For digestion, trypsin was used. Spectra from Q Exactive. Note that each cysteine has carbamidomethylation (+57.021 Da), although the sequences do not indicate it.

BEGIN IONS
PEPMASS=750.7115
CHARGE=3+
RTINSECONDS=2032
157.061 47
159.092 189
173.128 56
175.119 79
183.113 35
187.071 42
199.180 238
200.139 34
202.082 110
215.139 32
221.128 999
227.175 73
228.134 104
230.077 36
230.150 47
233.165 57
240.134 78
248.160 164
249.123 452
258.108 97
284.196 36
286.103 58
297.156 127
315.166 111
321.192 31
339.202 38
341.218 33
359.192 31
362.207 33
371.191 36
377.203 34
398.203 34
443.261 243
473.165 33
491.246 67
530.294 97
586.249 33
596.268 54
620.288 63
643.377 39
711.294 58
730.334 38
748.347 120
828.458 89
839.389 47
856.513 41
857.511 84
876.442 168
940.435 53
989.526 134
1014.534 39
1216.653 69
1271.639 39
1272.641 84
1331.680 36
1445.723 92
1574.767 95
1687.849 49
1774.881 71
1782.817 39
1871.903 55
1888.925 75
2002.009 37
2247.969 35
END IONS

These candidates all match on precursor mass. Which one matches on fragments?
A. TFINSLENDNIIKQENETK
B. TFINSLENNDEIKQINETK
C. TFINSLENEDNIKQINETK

Choice A (TFINSLENDNIIKQENETK).

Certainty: firm, 99%
Marked peaks:
200.14  internal IN-CO
202.08  internal NS
221.13  a2
228.13  internal IN
230.08  internal ND
230.15  y2-H2O
248.16  y2
249.12  b2
258.11  internal QE
297.16  internal INS-H2O
315.17  internal INS
341.22  internal NII
359.19  y3-H2O
362.21  b3
377.20  y3
473.17  internal ENDN
491.25  y4
620.29  y5
730.33  y6-H2O
748.35  y6
876.44  y7
989.53  y8
1216.65  y10
1331.68  y11
1445.72  y12
1574.77  y13
1687.85  y14
1774.88  y15
1871.90  y16-NH3
1888.93  y16
2002.01  y17
Probably co-isolated: LIGEAWGQLSPAQK (2+), giving b2 227.18, b3 284.20, y4 443.26, y5 530.29, y6 643.38, y8 828.46, y9 1014.53, y12 1271.64